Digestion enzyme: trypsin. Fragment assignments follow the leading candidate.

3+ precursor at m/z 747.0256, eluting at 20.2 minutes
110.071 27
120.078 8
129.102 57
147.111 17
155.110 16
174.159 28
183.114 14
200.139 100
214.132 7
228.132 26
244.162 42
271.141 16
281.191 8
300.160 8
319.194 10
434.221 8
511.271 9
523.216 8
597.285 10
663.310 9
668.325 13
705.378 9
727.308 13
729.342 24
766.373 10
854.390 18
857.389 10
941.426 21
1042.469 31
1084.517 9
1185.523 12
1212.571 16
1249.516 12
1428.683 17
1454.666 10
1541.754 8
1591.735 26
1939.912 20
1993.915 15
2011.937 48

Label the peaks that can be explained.
y1 +K 147.111, y3 +TA 319.194, y4 +D 434.221, y5 +Y 597.285, y6 +A 668.325, y8 +GE 854.390, y9 +S 941.426, y10 +T 1042.469, y12 +GI 1212.571, y14 +NQ 1454.666, y15 +H 1591.735, y19 2011.937, b2 +NI 228.132, b10 1084.517, y1-H2O 129.102, y19-H2O 1993.915, a2 200.139, imm(H) 110.071

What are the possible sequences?
NIASYVHNQGITSGEAYDTAK (0.99)